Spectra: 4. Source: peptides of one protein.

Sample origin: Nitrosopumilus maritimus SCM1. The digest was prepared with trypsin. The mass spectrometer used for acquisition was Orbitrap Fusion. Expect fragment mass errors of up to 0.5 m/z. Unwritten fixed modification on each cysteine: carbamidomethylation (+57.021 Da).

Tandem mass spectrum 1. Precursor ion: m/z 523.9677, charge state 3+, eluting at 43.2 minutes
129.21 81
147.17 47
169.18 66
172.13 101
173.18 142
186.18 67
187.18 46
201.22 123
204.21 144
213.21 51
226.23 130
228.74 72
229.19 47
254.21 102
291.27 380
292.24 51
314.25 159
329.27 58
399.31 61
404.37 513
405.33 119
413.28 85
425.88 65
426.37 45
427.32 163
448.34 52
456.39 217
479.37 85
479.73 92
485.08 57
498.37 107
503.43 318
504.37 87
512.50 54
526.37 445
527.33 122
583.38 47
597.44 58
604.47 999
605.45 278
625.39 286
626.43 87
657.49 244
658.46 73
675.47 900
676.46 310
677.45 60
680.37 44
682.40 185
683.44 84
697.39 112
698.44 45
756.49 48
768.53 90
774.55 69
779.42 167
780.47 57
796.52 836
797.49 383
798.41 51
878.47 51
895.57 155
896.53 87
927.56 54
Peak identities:
y1-18: 129.21
y1: 147.17
a2: 169.18
y2-18: 186.18
y2: 204.21
y3: 291.27
y4: 404.37
y4 isotope: 405.33
b4: 413.28
b9^2: 448.34
a5: 498.37
y5: 503.43
y5 isotope: 504.37
b5: 526.37
b5 isotope: 527.33
a6: 597.44
y6: 604.47
y6 isotope: 605.45
b6: 625.39
b6 isotope: 626.43
y7-18: 657.49
y7: 675.47
y7 isotope: 676.46
b7: 682.40
b7 isotope: 683.44
y8: 774.55
b8: 796.52
b8 isotope: 797.49
b9: 895.57
b9 isotope: 896.53
y10-18: 927.56
Top candidate: VPTDLVGNVATVLSGK
Match confidence: very high, 98%

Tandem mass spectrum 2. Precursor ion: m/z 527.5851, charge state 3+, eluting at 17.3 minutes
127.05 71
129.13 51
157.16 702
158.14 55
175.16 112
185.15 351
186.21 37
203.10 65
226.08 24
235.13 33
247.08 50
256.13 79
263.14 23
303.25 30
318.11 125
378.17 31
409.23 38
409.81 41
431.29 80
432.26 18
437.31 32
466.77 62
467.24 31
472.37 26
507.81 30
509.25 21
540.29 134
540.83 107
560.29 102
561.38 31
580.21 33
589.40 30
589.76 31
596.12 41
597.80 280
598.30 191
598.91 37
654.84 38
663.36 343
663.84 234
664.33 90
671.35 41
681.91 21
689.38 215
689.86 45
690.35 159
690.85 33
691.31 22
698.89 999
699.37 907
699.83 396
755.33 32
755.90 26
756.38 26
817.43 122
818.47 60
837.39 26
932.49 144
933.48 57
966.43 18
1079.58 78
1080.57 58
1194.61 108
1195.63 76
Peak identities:
a2 or y1-18: 157.16
y1: 175.16
b2: 185.15
b3: 256.13
y2: 303.25
y6^2: 409.23
y3: 431.29
y3 isotope: 432.26
y7^2: 466.77
y8^2: 540.29
y4: 560.29
y4 isotope: 561.38
y9^2: 597.80
y10^2: 663.36
y5-18: 671.35
y5: 689.38
y11-18^2: 689.86
y11^2: 698.89
y12^2: 755.33
y6: 817.43
y6 isotope: 818.47
y7: 932.49
y7 isotope: 933.48
y8: 1079.58
y8 isotope: 1080.57
y9: 1194.61
y9 isotope: 1195.63
Top candidate: ALAMDFDKEEQQR
Match confidence: very high, 99%

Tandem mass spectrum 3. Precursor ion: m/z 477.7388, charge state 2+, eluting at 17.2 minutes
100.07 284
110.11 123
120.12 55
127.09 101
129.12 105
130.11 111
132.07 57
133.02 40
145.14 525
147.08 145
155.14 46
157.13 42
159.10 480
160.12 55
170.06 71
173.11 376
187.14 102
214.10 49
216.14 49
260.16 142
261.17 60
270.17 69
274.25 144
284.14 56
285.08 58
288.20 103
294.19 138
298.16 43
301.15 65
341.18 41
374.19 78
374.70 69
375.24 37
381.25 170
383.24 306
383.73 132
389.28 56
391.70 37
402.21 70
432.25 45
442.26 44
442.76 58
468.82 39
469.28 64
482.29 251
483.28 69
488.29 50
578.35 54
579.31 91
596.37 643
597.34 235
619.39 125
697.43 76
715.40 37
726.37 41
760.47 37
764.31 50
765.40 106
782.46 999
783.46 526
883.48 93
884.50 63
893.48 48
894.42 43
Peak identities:
F immonium: 120.12
y1-18: 129.12
y1-17: 130.11
a2: 145.14
y1: 147.08
b2-18: 155.14
W immonium: 159.10
b2: 173.11
y2: 294.19
b3-18: 341.18
y3: 381.25
y6^2: 391.70
y7^2: 442.26
precursor-18^2: 468.82
y4: 482.29
y4 isotope: 483.28
y5-18: 578.35
y5-17: 579.31
y5: 596.37
y5 isotope: 597.34
y6-18: 764.31
y6-17: 765.40
y6: 782.46
y6 isotope: 783.46
y7: 883.48
y7 isotope: 884.50
Top candidate: ATWNTSFK
Match confidence: very high, 99%

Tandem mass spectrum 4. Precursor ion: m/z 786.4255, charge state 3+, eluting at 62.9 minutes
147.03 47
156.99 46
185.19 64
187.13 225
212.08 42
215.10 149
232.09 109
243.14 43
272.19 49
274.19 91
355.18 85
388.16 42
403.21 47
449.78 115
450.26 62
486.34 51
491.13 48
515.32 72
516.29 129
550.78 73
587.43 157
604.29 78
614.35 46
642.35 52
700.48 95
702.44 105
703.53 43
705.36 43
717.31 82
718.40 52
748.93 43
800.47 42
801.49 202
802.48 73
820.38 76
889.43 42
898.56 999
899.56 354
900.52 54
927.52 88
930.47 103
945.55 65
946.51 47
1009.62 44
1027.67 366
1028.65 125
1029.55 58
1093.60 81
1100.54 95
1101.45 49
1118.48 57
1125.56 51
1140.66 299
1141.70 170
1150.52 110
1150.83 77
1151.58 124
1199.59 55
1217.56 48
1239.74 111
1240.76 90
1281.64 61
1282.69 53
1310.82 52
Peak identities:
b2-17: 215.10
b2: 232.09
y2: 274.19
y3: 403.21
y8^2: 449.78
b5: 491.13
b11-18^2: 515.32
y4: 516.29
b12-18^2: 550.78
y5: 587.43
b6: 604.29
y6: 700.48
b7: 717.31
b8-18: 800.47
y7: 801.49
y7 isotope: 802.48
b17-18^2: 820.38
b9: 889.43
y8: 898.56
y8 isotope: 899.56
y9-18: 1009.62
y9: 1027.67
y9 isotope: 1028.65
b12-18: 1100.54
b12-18 isotope: 1101.45
b12: 1118.48
y10: 1140.66
y10 isotope: 1141.70
b13-18: 1199.59
b13: 1217.56
y11: 1239.74
y11 isotope: 1240.76
y12: 1310.82
Top candidate: ACMGALLTAGTAVLEPTLAIEVR
Match confidence: very high, 99%

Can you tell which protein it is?
Elongation factor 2 (fusA, A9A4F5).

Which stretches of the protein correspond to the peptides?
ALAMDFDKEEQQR (55-67), ACMGALLTAGTAVLEPTLAIEVR (608-630), VPTDLVGNVATVLSGK (631-646), ATWNTSFK (686-693).

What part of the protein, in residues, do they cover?
8% coverage, from 60 of 730 residues.